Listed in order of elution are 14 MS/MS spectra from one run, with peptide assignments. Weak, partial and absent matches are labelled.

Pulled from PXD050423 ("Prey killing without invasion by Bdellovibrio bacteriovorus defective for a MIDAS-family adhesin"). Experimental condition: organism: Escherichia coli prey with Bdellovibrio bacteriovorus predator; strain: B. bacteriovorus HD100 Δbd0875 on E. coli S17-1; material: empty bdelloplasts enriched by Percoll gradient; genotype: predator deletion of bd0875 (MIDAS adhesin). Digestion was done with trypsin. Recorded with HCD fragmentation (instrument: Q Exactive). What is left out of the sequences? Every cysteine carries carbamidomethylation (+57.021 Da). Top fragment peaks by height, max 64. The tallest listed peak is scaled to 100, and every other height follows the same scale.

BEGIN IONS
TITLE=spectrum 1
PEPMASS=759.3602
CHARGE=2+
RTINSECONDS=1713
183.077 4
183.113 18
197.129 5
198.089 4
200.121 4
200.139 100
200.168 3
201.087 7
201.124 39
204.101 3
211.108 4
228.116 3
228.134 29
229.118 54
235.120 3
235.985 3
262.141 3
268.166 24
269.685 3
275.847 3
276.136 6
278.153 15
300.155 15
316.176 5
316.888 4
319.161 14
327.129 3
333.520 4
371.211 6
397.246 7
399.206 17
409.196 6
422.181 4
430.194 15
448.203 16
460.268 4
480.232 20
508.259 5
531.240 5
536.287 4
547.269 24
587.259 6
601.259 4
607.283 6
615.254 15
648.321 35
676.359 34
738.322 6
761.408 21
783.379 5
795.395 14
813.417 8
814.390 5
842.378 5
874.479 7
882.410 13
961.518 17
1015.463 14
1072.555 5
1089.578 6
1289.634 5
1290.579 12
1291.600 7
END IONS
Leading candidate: NIFQSDHPVAMMK, very likely
Explained intensity: 38%
Bond coverage: 7 of 12
Measured neutral mass: 1516.706 Da
Peaks accounted for: a2 (200.139), b2-17 (211.108), b2 (228.134), internal PVA (268.166), y2 (278.153), internal PVAM (399.206), y3 (409.196), y4 (480.232), y6 (676.359), y7 (813.417), b7 (842.378), y9 (1015.463), y11 (1290.579)
Apparently also in the isolation window: VEAEQSLITVEGDK, 2+, precursor 759.39. Ions: b2 (229.118), y2 (262.141), b3 (300.155), y3 (319.161), y4 (448.203), y5 (547.269), y6 (648.321), y7 (761.408), y9 (961.518), y10 (1089.578)

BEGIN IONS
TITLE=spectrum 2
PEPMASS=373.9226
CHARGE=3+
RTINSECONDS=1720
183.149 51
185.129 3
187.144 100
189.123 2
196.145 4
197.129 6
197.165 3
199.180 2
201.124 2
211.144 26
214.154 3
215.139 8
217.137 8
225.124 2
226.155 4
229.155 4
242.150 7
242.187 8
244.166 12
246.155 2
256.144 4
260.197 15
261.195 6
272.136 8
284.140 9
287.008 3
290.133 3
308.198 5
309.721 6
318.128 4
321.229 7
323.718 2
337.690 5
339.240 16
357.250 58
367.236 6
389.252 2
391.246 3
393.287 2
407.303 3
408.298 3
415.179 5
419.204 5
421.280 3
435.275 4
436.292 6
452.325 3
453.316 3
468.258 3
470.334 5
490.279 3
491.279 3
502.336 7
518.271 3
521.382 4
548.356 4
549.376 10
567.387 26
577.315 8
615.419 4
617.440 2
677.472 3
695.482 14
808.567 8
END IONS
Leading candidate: TLPLKPLPLK, near certain
Explained intensity: 67%
Bond coverage: 7 of 9
Measured neutral mass: 1118.746 Da
Peaks accounted for: internal LP-28 (183.149), a2 (187.144), b2-18 (197.129), internal LP (211.144), b2 (215.139), internal KP (226.155), y2-18 (242.187), y2 (260.197), internal PLP (308.198), y3-18 (339.240), y3 (357.250), internal PLPL (421.280), internal PLKP (436.292), y4-18 (452.325), y8^2 (453.316), y4 (470.334), internal PLKPL (549.376), y5 (567.387), y6 (695.482), y7 (808.567)

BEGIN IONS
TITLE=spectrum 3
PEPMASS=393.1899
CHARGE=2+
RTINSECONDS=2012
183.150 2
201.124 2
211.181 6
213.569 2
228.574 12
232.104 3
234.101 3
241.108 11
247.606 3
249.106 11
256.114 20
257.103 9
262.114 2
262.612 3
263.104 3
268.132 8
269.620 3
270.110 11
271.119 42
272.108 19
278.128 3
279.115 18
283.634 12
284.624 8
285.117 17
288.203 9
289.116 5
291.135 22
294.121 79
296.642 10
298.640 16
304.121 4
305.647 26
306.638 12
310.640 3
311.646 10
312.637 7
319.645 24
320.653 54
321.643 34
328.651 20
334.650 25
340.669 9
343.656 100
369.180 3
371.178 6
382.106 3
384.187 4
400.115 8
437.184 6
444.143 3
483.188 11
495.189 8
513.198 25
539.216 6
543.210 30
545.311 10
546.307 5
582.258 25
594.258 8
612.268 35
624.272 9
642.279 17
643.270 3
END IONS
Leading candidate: none found
Measured neutral mass: 784.365 Da

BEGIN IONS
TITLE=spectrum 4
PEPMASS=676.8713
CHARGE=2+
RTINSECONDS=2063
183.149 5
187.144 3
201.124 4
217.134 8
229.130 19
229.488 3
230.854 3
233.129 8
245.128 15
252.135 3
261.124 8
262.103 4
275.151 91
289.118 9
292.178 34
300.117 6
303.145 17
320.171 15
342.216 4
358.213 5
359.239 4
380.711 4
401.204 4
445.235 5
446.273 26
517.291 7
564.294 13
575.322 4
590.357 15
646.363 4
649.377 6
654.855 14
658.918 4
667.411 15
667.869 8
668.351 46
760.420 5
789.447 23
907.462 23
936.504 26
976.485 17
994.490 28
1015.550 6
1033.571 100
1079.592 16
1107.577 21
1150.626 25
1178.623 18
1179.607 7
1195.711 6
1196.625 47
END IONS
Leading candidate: RYPFLTESLAR, near certain
Explained intensity: 77%
Bond coverage: 9 of 10
Measured neutral mass: 1351.728 Da
Peaks accounted for: internal SL (201.124), internal PF-28 (217.134), y2-17 (229.130), internal YP-28 (233.129), internal PF (245.128), internal YP (261.124), a2 (292.178), b2-17 (303.145), b2 (320.171), y3-17 (342.216), internal PFL (358.213), y3 (359.239), b6-18^2 (380.711), internal ESLA (401.204), b7-18^2 (445.235), y4 (446.273), y9^2 (517.291), b4 (564.294), y5 (575.322), p-18^2 (667.869), p-17^2 (668.351), b6-18 (760.420), y7 (789.447), b7 (907.462), y8 (936.504), b8-18 (976.485), b8 (994.490), y9-18 (1015.550), y9 (1033.571), a9 (1079.592), b9 (1107.577), a10 (1150.626), b10 (1178.623), y10-17 (1179.607), y10 (1196.625)

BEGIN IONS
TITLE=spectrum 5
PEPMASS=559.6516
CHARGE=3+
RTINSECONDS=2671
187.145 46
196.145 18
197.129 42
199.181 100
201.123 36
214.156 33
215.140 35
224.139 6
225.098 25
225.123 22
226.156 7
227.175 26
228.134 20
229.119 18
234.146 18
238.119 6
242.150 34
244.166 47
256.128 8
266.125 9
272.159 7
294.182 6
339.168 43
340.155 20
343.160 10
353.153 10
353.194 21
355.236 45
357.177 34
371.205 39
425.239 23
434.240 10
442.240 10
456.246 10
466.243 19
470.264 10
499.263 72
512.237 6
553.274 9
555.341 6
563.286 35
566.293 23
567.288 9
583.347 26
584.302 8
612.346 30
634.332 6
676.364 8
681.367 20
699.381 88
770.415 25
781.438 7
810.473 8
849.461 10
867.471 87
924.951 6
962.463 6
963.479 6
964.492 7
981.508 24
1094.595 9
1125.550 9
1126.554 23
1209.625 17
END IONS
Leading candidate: IIQIDINPASIGAHSK, near certain
Explained intensity: 67%
Bond coverage: 13 of 15
Measured neutral mass: 1675.933 Da
Peaks accounted for: a2 (199.181), internal SI (201.123), internal IQ-28 (214.156), internal HS (225.098), b2 (227.175), internal IN (228.134), internal ID (229.119), y2 (234.146), internal PAS-18 (238.119), internal IQ (242.150), internal PAS (256.128), internal GAH (266.125), internal ASI (272.159), internal DIN (343.160), y3-18 (353.194), b3 (355.236), internal QID (357.177), y3 (371.205), y9-18^2 (425.239), y9^2 (434.240), y4 (442.240), internal IDIN (456.246), internal IQID (470.264), y5 (499.263), b5 (583.347), y6 (612.346), y7-18 (681.367), y7 (699.381), y8 (770.415), b7 (810.473), y9-18 (849.461), y9 (867.471), y10-17 (964.492), y10 (981.508), y11 (1094.595), y12 (1209.625)

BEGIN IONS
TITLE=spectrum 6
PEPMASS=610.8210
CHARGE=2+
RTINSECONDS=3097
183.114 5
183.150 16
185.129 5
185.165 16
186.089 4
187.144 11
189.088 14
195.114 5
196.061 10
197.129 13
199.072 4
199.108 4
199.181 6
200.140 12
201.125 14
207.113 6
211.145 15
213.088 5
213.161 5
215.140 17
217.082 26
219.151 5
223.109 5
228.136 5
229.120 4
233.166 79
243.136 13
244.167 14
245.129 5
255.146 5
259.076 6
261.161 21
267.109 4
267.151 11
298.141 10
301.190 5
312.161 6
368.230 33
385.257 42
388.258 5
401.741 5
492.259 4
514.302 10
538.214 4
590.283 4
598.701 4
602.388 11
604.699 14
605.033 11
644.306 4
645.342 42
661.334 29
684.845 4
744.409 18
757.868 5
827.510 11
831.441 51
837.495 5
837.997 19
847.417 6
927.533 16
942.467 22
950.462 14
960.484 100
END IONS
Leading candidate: FIESVMEPLR, near certain
Explained intensity: 58%
Bond coverage: 6 of 9
Measured neutral mass: 1219.627 Da
Peaks accounted for: internal PL-28 (183.150), internal ES-28 (189.088), internal ES-18 (199.072), internal PL (211.145), internal IE-28 (215.140), internal ES (217.082), a2 (233.166), internal IE (243.136), b2 (261.161), y3-17 (368.230), y3 (385.257), y4 (514.302), y5 (645.342), y6 (744.409), y7 (831.441), y8-18 (942.467), y8 (960.484)

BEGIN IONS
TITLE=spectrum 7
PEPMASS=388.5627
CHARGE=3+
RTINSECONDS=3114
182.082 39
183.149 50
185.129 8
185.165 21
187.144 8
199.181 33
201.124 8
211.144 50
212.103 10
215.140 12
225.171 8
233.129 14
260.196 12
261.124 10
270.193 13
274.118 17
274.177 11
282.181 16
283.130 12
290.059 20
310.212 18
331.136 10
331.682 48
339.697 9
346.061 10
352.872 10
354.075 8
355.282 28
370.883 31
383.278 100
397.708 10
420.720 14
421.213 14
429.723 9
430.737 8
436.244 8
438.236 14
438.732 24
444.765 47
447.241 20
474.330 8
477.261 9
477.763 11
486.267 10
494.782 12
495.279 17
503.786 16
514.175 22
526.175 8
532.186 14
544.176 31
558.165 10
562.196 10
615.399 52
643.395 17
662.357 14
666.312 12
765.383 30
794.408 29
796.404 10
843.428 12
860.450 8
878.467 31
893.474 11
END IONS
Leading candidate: no confident match
Measured neutral mass: 1162.666 Da

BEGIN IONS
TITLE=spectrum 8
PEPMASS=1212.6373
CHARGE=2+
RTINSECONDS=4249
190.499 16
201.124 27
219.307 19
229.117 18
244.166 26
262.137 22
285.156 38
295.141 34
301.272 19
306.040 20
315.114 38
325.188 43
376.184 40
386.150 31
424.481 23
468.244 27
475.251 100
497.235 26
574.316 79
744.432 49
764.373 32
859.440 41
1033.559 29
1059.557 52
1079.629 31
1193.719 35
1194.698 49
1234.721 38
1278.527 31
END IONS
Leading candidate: TVNGLEPVQQGEITVDGIVVNDK, very likely
Explained intensity: 50%
Bond coverage: 8 of 22
Measured neutral mass: 2423.260 Da
Peaks accounted for: b2 (201.124), y2 (262.137), internal NGL (285.156), internal PVQ (325.188), y3 (376.184), b5-17 (468.244), y4 (475.251), y5 (574.316), y7 (744.432), y8 (859.440), y10 (1059.557)

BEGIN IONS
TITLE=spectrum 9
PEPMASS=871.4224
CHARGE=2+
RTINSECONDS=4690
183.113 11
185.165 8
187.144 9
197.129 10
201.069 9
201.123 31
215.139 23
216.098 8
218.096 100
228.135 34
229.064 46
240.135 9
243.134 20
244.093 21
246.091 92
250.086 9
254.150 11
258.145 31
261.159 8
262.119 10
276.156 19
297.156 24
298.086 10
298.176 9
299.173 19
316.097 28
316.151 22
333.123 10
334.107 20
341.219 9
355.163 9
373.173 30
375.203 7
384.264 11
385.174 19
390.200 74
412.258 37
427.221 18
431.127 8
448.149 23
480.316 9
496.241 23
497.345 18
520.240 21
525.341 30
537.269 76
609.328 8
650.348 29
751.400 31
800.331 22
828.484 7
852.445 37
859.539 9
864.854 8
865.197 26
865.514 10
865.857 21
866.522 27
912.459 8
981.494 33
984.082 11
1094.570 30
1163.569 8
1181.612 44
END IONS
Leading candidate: NMSDLSLETTLFNEK, near certain
Explained intensity: 66%
Bond coverage: 12 of 14
Measured neutral mass: 1740.830 Da
Peaks accounted for: internal LS-18 (183.113), internal TL-28 (187.144), internal TL-18 (197.129), internal LS (201.123), internal TL (215.139), internal NE-28 (216.098), a2 (218.096), b2-17 (229.064), internal LE (243.134), internal NE (244.093), b2 (246.091), y2-18 (258.145), internal LF (261.159), internal FN (262.119), y2 (276.156), b3-17 (316.097), internal SDL (316.151), b3 (333.123), internal MSD (334.107), y3-17 (373.173), internal LFN (375.203), y3 (390.200), b4-17 (431.127), b4 (448.149), y4-17 (520.240), y4 (537.269), y5 (650.348), y6 (751.400), y7 (852.445), y8 (981.494), y9 (1094.570), y10 (1181.612)

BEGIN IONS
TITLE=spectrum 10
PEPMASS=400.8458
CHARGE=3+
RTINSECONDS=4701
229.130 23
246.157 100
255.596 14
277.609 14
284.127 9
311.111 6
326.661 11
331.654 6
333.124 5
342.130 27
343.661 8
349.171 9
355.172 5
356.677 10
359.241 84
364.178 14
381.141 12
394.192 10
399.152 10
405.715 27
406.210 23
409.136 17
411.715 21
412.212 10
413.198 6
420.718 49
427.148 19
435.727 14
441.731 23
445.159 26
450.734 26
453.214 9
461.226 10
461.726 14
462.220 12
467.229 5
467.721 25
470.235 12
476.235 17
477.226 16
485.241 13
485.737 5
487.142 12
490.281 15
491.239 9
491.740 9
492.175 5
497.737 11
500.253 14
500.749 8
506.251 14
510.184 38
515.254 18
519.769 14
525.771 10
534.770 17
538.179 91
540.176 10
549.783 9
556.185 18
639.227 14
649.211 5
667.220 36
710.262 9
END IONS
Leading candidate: unknown
Measured neutral mass: 1199.516 Da

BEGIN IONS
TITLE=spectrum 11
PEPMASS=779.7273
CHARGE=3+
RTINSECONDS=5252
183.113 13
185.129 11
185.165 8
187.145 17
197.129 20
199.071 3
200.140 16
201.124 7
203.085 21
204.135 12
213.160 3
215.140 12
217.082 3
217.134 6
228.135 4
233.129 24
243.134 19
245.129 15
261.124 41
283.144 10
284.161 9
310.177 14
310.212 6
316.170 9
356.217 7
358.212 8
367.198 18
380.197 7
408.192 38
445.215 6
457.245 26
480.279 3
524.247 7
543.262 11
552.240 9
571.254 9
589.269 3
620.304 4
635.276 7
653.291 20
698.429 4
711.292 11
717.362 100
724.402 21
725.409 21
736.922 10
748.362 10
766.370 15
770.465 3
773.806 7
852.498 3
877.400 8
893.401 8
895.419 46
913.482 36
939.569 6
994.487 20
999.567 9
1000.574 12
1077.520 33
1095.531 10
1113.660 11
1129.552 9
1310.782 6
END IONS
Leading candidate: AIDDHTLEVTLSEPVPYFYK, near certain
Explained intensity: 65%
Bond coverage: 13 of 19
Measured neutral mass: 2336.160 Da
Peaks accounted for: internal VT-18 (183.113), b2 (185.129), internal TL-28 (187.145), internal PV (197.129), internal SE-18 (199.071), internal VT (201.124), internal TL (215.140), internal SE (217.082), internal PY-28 (233.129), internal LE (243.134), internal PY (261.124), y2 (310.177), internal PYF (408.192), y3 (457.245), a5 (524.247), b5 (552.240), internal PYFY (571.254), y4 (620.304), b6-18 (635.276), b6 (653.291), y5 (717.362), b7-18 (748.362), b7 (766.370), b8-18 (877.400), b8 (895.419), y7 (913.482), b9 (994.487), b10-18 (1077.520), b10 (1095.531), y9 (1129.552)

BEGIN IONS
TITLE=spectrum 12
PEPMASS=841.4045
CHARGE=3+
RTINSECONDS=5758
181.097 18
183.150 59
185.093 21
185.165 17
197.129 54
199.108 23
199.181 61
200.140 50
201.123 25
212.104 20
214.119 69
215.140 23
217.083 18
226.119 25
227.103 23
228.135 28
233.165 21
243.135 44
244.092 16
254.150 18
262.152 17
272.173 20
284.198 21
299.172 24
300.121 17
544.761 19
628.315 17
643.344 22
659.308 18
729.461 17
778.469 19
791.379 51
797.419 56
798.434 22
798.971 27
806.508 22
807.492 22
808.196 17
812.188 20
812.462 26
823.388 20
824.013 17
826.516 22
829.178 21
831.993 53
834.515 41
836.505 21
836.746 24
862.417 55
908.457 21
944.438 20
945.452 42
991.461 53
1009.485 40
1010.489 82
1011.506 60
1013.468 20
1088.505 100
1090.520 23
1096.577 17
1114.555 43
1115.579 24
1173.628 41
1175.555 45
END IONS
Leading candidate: no peptide assigned
Measured neutral mass: 2521.192 Da

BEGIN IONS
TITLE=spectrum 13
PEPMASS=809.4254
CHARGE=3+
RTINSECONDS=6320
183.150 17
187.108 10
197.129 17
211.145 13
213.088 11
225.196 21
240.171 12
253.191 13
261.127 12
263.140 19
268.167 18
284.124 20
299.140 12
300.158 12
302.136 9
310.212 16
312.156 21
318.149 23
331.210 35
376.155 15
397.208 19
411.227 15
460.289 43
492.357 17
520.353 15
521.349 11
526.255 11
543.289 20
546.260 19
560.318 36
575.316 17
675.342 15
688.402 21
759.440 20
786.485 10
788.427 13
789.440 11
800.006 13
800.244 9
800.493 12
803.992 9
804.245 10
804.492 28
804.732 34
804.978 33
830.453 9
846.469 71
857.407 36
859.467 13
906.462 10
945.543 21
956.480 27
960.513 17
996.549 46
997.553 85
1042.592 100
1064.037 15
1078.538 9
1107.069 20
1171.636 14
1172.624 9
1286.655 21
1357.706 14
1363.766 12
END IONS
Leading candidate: GLM[+15.9949]LDPDVVIADEPVSALDVSVR, near certain
Explained intensity: 40%
Bond coverage: 14 of 22
Measured neutral mass: 2425.254 Da
Peaks accounted for: internal DVS-18 (284.124), internal IAD (300.158), internal DVS (302.136), internal PDV (312.156), b3 (318.149), internal M[+15.9949]LD (376.155), internal PDVV (411.227), y4 (460.289), b5 (546.260), y5 (575.316), y6 (688.402), y7 (759.440), y8 (846.469), b8 (857.407), y9 (945.543), b9 (956.480), y10 (1042.592), y11 (1171.636), y12 (1286.655), y13 (1357.706)

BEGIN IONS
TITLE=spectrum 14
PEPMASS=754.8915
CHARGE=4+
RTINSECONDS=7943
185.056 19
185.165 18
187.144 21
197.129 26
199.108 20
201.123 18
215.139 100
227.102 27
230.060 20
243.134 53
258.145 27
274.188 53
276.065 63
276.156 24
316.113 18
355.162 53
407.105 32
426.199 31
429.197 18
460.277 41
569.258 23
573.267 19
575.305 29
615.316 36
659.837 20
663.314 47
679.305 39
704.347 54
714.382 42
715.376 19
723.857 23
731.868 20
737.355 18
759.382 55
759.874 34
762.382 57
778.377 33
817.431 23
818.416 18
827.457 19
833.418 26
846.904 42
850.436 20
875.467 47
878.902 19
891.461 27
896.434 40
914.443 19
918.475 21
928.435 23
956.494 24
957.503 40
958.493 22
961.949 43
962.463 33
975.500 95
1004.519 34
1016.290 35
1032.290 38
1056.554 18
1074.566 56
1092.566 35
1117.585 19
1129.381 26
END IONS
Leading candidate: unassigned
Measured neutral mass: 3015.537 Da